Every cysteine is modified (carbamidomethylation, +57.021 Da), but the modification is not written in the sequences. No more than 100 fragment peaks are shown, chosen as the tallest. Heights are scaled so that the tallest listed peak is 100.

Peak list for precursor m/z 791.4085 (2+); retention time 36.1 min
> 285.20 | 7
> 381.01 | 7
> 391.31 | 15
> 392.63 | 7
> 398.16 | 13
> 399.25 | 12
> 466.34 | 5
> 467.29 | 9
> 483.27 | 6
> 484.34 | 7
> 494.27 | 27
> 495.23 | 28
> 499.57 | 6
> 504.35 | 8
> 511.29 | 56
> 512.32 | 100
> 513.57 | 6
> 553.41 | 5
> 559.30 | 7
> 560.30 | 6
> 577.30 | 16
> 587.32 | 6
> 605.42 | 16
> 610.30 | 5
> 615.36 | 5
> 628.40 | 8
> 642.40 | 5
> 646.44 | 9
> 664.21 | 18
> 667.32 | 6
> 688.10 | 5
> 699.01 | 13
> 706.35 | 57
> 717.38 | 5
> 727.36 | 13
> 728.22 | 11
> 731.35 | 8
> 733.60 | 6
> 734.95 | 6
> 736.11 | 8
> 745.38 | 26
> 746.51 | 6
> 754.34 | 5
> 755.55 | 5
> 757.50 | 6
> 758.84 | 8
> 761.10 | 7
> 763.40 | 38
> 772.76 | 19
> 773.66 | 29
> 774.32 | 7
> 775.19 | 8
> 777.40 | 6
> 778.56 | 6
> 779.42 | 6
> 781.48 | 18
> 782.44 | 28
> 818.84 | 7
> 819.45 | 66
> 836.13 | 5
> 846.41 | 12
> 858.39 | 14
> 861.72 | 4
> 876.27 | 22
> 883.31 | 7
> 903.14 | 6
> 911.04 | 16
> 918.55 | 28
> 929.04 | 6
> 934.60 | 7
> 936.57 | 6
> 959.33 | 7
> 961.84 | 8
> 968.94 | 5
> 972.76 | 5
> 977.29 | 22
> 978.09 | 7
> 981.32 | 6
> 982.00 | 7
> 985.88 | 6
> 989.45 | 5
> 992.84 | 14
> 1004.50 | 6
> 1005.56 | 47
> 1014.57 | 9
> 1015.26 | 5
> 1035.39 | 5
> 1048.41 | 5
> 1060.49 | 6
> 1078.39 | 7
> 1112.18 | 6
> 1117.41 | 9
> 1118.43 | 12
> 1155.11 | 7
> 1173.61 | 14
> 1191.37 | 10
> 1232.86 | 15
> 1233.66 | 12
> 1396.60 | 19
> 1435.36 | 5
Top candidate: GQYDLSVITTLDEK
Estimated confidence: near certain
Formula: C69H112N16O26
Calculated mass: 1580.7934 Da
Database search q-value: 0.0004
Protein match: Serine--tRNA ligase (serS, A0A1F2PEJ6)
Residues: 22-35
Species: Acetobacterium wieringae
Annotation: 391.31 = y_3 | 504.35 = y_4 | 605.42 = y_5 | 706.35 = y_6 | 819.45 = y_7 | 918.55 = y_8 | 1005.56 = y_9 | 1118.43 = y_10 | 1396.60 = y_12 | 699.01 = y_12++ | 577.30 = b_5 | 664.21 = b_6 | 763.40 = b_7 | 876.27 = b_8 | 977.29 = b_9 | 587.32 = y_5-H2O | 559.30 = b_5-H2O | 646.44 = b_6-H2O | 745.38 = b_7-H2O | 858.39 = b_8-H2O | 1060.49 = b_10-H2O | 1173.61 = b_11-H2O | 782.44 = precursor-H2O++ | 746.51 = b_7-H2O M+1

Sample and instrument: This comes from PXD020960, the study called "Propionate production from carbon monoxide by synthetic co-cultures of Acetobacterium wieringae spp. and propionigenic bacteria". The study covers Acetobacterium wieringae and Anaerotignum neopropionicum DSM 3847. Conditions of this sample: strain: Acetobacterium wieringae strain JM + Anaerotignum neopropionicum DSM 3847; material: cell pellet; treatment: carbon monoxide with 20 mM acetate; medium: basal medium with 1 mM formate, 0.1 g/L yeast extract, 20 mM acetate, CO/N2/CO2 (50:30:20) headspace; time: day 4; extract: SDS lysate, in-gel trypsin digest; fraction: gel slice 2. Protease used: trypsin. Instrument used: LTQ Orbitrap. Fragmentation used: CID. Fragment tolerance: 0.5 m/z.